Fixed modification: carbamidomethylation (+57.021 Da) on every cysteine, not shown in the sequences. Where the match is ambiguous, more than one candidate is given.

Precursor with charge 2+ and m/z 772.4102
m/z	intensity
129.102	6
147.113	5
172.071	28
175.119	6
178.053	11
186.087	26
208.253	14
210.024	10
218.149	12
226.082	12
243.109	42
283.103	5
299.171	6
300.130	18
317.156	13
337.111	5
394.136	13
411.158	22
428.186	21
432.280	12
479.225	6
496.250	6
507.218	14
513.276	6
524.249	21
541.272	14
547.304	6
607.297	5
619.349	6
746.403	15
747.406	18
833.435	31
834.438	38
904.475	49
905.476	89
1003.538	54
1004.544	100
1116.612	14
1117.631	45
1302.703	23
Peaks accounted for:
147.113 → y1 +K
218.149 → y2 +A
432.280 → y4 +TI
547.304 → y5 +D
746.403 → y8 +GAA
833.435 → y9 +S
904.475 → y10 +A
1003.538 → y11 +V
1116.612 → y12 +I
172.071 → b2 +NG
243.109 → b3 +A
300.130 → b4 +G
428.186 → b5 +Q
541.272 → b6 +I
129.102 → y1-H2O
226.082 → b3-NH3
283.103 → b4-NH3
411.158 → b5-NH3
524.249 → b6-NH3
513.276 → a6
186.087 → internal GQ
299.171 → internal GQI
Sequence: NGAGQIVASGAADTIAK (prob. 99%)
Formula: C64H110N20O24
Precursor mass error: +3.7 ppm
Matched intensity: 50%
Backbone bonds with an ion: 12 of 16
Protein match: [acyl-carrier-protein] S-malonyltransferase (RAM_10685, A0A9R0NU48)
Order not fixed by the main ion series: N1-G2, G10-A12, T14-I15

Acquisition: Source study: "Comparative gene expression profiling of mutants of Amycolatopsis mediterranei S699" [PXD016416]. Sample: Amycolatopsis mediterranei S699. The sample: material: cells. Cleavage enzyme: trypsin. The mass spectrometer used for acquisition was Q Exactive.